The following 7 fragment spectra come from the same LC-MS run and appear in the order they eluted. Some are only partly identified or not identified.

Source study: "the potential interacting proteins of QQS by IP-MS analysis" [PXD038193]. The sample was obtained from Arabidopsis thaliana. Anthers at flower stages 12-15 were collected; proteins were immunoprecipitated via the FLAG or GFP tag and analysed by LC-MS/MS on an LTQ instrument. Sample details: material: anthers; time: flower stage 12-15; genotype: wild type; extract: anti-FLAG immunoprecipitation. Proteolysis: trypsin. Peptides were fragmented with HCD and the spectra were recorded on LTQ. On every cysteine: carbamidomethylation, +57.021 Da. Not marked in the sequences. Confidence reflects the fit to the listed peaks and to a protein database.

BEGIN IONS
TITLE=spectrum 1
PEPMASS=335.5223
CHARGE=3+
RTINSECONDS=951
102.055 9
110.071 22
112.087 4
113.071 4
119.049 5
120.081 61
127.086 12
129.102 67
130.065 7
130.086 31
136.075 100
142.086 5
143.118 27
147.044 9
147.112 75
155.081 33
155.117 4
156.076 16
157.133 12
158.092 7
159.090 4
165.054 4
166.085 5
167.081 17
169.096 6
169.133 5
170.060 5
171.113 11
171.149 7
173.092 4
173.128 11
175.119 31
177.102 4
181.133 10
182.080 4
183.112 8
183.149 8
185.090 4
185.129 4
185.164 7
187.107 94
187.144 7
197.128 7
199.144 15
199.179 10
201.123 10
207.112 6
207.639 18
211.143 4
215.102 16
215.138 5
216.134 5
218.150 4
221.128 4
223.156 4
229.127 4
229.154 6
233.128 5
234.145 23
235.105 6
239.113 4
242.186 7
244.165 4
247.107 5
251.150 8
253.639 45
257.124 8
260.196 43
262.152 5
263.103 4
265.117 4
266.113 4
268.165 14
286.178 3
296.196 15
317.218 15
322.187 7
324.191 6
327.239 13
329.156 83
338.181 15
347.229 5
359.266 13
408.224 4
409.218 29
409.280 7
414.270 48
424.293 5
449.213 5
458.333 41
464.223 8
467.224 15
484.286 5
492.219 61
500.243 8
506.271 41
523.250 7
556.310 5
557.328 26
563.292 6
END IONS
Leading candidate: RGDYVPGLK (0.99)
Explained peaks:
| m/z | ion |
|---|---|
| 112.09 | immonium R-NH3 |
| 129.10 | y1-H2O |
| 130.09 | y1-NH3 |
| 136.08 | immonium Y |
| 147.11 | y1 |
| 156.08 | b3-H2O++ |
| 207.64 | y4++ |
| 242.19 | y2-H2O |
| 260.20 | y2 |
| 268.17 | int. PGL |
| 317.22 | y3 |
| 329.16 | b3 |
| 414.27 | y4 |
| 464.22 | a4 |
| 492.22 | b4 |

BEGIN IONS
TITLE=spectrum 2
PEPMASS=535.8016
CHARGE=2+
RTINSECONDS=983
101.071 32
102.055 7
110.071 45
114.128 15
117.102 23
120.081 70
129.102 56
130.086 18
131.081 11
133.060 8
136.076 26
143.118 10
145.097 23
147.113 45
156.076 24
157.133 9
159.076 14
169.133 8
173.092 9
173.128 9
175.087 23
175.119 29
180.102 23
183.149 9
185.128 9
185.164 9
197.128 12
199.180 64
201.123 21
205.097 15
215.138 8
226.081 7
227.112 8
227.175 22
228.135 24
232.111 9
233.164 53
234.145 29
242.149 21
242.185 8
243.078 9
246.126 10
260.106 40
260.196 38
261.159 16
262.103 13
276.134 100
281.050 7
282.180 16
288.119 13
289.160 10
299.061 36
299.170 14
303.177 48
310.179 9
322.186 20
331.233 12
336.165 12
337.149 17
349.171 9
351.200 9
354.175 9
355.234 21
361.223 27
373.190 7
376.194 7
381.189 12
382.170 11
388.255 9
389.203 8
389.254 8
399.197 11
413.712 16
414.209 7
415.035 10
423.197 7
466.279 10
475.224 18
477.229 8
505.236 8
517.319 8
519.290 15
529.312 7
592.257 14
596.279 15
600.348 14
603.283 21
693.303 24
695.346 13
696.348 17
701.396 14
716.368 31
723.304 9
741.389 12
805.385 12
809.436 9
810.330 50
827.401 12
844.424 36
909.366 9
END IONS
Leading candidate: IIQLQGDQR (0.99)
Explained peaks:
| m/z | ion |
|---|---|
| 101.07 | immonium Q |
| 175.12 | y1 |
| 199.18 | a2 |
| 227.18 | b2 |
| 303.18 | y2 |
| 355.23 | b3 |
| 413.71 | y7-H2O++ |
| 475.22 | y4 |
| 603.28 | y5 |
| 716.37 | y6 |
| 827.40 | y7-NH3 |
| 844.42 | y7 |

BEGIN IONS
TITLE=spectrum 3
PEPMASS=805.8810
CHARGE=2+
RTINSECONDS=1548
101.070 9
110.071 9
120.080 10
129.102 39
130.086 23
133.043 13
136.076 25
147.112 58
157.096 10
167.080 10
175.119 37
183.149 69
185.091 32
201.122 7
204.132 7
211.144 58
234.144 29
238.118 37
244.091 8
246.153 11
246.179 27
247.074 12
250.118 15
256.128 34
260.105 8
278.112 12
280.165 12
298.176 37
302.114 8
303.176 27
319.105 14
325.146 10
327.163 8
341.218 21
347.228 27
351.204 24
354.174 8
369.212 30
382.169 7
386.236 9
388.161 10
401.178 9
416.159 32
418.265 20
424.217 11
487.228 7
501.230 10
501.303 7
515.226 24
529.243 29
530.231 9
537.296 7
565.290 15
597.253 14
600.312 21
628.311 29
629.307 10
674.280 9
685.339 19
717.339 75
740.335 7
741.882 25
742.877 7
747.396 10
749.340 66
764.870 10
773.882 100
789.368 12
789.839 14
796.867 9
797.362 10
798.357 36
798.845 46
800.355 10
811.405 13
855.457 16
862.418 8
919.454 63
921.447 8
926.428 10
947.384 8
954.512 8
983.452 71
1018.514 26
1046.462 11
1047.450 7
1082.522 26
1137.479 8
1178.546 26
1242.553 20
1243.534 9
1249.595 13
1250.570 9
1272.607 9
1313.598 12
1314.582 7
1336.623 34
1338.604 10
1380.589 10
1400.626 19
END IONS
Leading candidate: LPSACVGDM(+15.99)VM(+15.99)ATVK (0.99)
Explained peaks:
| m/z | ion |
|---|---|
| 129.10 | y1-H2O |
| 130.09 | y1-NH3 |
| 133.04 | immonium C(cam) |
| 147.11 | y1 |
| 183.15 | a2 |
| 211.14 | b2 |
| 238.12 | int. PSA-H2O |
| 246.18 | y2 |
| 256.13 | int. PSA |
| 280.17 | b3-H2O |
| 298.18 | b3 |
| 319.11 | int. SAC |
| 341.22 | a4 |
| 347.23 | y3 |
| 351.20 | b4-H2O |
| 369.21 | b4 |
| 416.16 | int. PSAC |
| 418.27 | y4 |
| 501.30 | y5-CH4SO |
| 515.23 | int. PSACV |
| 529.24 | b5 |
| 600.31 | a6 |
| 628.31 | b6 |
| 685.34 | b7 |
| 717.34 | y14-CH4SO++ |
| 740.34 | y14-H2O++ |
| 749.34 | y14++ |
| 773.88 | prec-CH4SO++ |
| 796.87 | prec-H2O++ |
| 797.36 | prec-NH3++ |
| 800.36 | b8 |
| 811.41 | y7 |
| 919.45 | y9-CH4SO |
| 926.43 | y8 |
| 947.38 | b9 |
| 983.45 | y9 |
| 1046.46 | b10 |
| 1082.52 | y10 |
| 1178.55 | y11-CH4SO |
| 1242.55 | y11 |
| 1249.60 | y12-CH4SO |
| 1313.60 | y12 |
| 1336.62 | y13-CH4SO |
| 1400.63 | y13 |

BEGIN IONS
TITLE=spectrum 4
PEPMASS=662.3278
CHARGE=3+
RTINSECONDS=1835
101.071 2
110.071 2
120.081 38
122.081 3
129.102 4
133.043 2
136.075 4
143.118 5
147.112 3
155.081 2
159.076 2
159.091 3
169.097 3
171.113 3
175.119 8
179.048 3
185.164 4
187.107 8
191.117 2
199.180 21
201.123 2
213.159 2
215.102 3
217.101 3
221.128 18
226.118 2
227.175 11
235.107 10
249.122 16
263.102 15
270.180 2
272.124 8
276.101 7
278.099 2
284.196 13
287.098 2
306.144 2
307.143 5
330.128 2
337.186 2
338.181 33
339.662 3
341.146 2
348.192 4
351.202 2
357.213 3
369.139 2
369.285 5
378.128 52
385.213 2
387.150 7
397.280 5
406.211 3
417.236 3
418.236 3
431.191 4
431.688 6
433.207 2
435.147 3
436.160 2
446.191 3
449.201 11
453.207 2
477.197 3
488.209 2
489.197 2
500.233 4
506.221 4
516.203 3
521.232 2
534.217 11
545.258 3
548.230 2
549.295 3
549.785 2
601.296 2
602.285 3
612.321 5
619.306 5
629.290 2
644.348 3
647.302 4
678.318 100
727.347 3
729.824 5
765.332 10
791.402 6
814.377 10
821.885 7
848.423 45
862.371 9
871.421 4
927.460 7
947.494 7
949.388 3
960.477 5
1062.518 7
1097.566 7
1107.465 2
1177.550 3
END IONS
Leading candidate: LLSEPAPGISASPSEENMR (0.90)
Explained peaks:
| m/z | ion |
|---|---|
| 175.12 | y1 |
| 199.18 | a2 |
| 227.18 | b2 |
| 431.69 | y7++ |
| 862.37 | y7 |
| 1107.47 | y10 |

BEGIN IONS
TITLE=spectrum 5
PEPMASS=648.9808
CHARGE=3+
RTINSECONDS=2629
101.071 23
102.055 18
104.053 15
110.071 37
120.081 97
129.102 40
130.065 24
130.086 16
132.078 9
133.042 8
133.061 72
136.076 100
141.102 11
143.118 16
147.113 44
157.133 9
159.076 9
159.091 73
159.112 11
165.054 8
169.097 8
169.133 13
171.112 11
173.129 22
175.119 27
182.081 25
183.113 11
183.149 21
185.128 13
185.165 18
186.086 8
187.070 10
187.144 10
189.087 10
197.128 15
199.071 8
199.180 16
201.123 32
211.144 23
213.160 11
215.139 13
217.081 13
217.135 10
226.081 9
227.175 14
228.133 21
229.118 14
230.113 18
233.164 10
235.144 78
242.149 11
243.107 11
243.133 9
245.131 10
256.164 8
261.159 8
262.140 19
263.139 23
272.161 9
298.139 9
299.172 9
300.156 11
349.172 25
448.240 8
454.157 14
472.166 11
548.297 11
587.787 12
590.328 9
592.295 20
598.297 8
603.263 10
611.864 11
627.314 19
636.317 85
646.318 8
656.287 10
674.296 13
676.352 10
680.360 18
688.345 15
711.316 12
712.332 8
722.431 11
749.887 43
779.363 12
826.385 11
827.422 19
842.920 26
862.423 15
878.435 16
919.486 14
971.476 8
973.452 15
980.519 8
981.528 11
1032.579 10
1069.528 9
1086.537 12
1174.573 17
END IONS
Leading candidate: ESDTGLAPPSQWDLVSDK (0.99)
Explained peaks:
| m/z | ion |
|---|---|
| 101.07 | immonium Q |
| 102.06 | a1 |
| 129.10 | y1-H2O |
| 130.09 | y1-NH3 |
| 147.11 | y1 |
| 159.09 | immonium W |
| 189.09 | a2 |
| 199.07 | b2-H2O |
| 217.08 | b2 |
| 242.15 | int. GLA |
| 262.14 | y2 |
| 272.16 | y5-H2O++ |
| 349.17 | y3 |
| 448.24 | y4 |
| 472.17 | b5-H2O |
| 587.79 | y10++ |
| 603.26 | b6 |
| 627.31 | y11-H2O++ |
| 636.32 | y11++ |
| 656.29 | b7-H2O |
| 674.30 | b7 |
| 676.35 | y6 |
| 862.42 | y7 |
| 1174.57 | y10 |

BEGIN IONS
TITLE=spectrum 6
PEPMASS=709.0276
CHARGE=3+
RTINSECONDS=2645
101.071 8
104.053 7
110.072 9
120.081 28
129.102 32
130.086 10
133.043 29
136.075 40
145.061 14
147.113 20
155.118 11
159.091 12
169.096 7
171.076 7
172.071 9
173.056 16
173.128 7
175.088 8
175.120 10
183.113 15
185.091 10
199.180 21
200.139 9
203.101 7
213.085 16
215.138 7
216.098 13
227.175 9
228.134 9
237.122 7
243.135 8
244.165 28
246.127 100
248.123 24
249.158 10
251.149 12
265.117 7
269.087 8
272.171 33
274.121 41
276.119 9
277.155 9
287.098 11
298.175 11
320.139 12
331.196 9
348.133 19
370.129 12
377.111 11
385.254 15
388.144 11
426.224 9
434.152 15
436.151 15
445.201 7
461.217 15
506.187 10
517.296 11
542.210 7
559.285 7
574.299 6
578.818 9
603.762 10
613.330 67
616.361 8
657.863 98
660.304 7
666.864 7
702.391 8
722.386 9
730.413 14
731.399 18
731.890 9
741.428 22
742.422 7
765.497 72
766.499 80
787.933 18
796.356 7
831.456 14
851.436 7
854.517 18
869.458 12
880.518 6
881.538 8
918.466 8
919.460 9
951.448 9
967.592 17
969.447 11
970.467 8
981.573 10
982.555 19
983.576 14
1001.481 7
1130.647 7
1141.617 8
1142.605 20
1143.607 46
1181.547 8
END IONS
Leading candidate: ILCMHGGLSPDLTNVEQIK (0.90)
Explained peaks:
| m/z | ion |
|---|---|
| 101.07 | immonium Q |
| 104.05 | immonium M |
| 110.07 | immonium H |
| 129.10 | y1-H2O |
| 130.09 | y1-NH3 |
| 133.04 | immonium C(cam) |
| 147.11 | y1 |
| 199.18 | a2 |
| 227.18 | b2 |
| 517.30 | y4 |
| 578.82 | y10++ |
| 613.33 | y11-H2O++ |
| 616.36 | y5 |
| 730.41 | y6 |
| 831.46 | y7 |
| 951.45 | b9-H2O |
| 969.45 | b9 |
| 1181.55 | b11 |
Apparently also in the isolation window: CLCTDPGLLLPR/2 at m/z 707.86, with y1 175.12, y2 272.17, b2 274.12, y3 385.25, b3 434.15, y7 765.50, y8 880.52, y9 981.57

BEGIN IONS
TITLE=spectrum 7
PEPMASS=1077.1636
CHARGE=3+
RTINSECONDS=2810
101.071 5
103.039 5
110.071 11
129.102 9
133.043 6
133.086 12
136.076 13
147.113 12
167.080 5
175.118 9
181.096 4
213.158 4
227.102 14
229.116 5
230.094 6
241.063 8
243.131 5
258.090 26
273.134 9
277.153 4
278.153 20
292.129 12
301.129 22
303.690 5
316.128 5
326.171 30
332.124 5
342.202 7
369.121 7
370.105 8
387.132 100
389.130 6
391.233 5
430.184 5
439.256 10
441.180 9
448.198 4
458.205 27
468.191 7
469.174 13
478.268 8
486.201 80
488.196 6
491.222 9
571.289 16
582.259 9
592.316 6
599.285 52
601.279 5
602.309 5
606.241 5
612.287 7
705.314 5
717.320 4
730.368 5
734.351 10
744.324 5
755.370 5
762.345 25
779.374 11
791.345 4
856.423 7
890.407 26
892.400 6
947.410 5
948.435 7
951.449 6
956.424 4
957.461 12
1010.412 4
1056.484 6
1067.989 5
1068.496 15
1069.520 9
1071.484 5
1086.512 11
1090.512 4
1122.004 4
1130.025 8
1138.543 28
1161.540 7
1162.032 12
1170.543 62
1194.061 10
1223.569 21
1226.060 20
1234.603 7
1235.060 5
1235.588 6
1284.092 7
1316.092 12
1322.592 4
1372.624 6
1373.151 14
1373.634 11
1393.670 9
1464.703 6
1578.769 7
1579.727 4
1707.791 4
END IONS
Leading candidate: CPEVLYQPSM(+15.99)IGMENAGIHETTYNSIMK (0.50); else CPEVLYQPSMIGM(+15.99)ENAGIHETTYNSIMK (0.45)
The site of the modification is ambiguous.
Explained peaks for the first candidate:
| m/z | ion |
|---|---|
| 101.07 | immonium Q |
| 110.07 | immonium H |
| 129.10 | y1-H2O |
| 133.04 | a1 |
| 136.08 | immonium Y |
| 147.11 | y1 |
| 213.16 | int. VL |
| 227.10 | int. PE |
| 229.12 | int. EV |
| 230.09 | a2 |
| 258.09 | b2 |
| 277.15 | int. LY |
| 278.15 | y2 |
| 292.13 | int. YQ |
| 326.17 | int. PEV |
| 332.12 | int. PSM(+15.99) |
| 342.20 | int. EVL |
| 369.12 | b3-H2O |
| 387.13 | b3 |
| 391.23 | y3 |
| 439.26 | int. PEVL |
| 458.21 | a4 |
| 468.19 | b4-H2O |
| 478.27 | y4 |
| 486.20 | b4 |
| 571.29 | a5 |
| 592.32 | y5 |
| 599.29 | b5 |
| 612.29 | y10++ |
| 734.35 | a6 |
| 744.32 | b6-H2O |
| 755.37 | y6 |
| 762.35 | b6 |
| 856.42 | y7 |
| 890.41 | b7 |
| 948.44 | y17++ |
| 957.46 | y8 |
| 1056.48 | b9-H2O |
| 1068.50 | y9-H2O |
| 1071.48 | prec-NH3+++ |
| 1086.51 | y9 |
| 1122.00 | y20++ |
| 1161.54 | y21-H2O++ |
| 1162.03 | y21-NH3++ |
| 1170.54 | y21++ |
| 1223.57 | y10 |
| 1226.06 | y22-NH3++ |
| 1284.09 | y23-CH4SO++ |
| 1316.09 | y23++ |
| 1372.62 | y24++ |
| 1373.63 | b12-H2O |
| 1393.67 | y12 |
| 1464.70 | y13 |
| 1578.77 | y14 |
| 1707.79 | y15 |